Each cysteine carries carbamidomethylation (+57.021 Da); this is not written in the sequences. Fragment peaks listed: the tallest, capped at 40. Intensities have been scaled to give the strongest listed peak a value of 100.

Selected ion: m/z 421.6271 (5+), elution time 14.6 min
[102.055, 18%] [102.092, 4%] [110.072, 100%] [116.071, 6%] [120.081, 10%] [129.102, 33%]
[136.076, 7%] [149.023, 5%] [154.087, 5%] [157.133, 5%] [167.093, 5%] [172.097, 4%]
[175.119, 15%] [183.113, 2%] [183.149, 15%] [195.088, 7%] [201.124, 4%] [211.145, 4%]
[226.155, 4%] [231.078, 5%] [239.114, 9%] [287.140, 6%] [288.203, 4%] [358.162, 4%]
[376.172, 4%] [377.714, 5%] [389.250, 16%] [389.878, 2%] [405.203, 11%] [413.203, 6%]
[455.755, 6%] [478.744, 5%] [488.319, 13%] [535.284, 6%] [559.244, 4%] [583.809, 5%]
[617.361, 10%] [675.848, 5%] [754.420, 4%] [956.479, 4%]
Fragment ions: [(175.119, "y1 +R"), (288.203, "y2 +L"), (389.250, "y3 +T"), (488.319, "y4 +V"), (617.361, "y5 +E"), (754.420, "y6 +H"), (377.714, "y6++"), (956.479, "y8 +SD"), (478.744, "y8++"), (535.284, "y9++ +I"), (583.809, "y10++ +P"), (226.155, "b2 +PK"), (675.848, "b12++"), (183.113, "internal VT-H2O"), (183.149, "internal PI-CO"), (201.124, "internal VT"), (211.145, "internal PI"), (239.114, "internal TH"), (358.162, "internal THH-H2O"), (376.172, "internal THH"), (413.203, "internal PISD"), (102.055, "immonium E"), (110.072, "immonium H")]
Best hit: PKTHVTHHPISDHEVTLR - 99%
Mods: none | Error: +0.8 ppm | Share of listed intensity explained: 68% | Cleavages seen: 10 of 17 | Observed mass: 2103.099 Da

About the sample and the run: Organism(s): Homo sapiens. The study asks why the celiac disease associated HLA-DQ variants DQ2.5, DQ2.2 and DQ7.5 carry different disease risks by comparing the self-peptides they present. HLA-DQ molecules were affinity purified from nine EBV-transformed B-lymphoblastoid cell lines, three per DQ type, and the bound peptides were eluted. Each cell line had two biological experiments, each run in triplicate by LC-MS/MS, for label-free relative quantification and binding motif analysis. Conditions of this sample: strain: EBV-transformed B-lymphoblastoid cell line; material: cells; medium: RPMI with 10% fetal calf serum; extract: HLA-DQ bound peptides, anti-DQ affinity purification and acid elution; method: nano-LC C18, Q Exactive data-dependent acquisition, positive mode. Fragmentation used: HCD.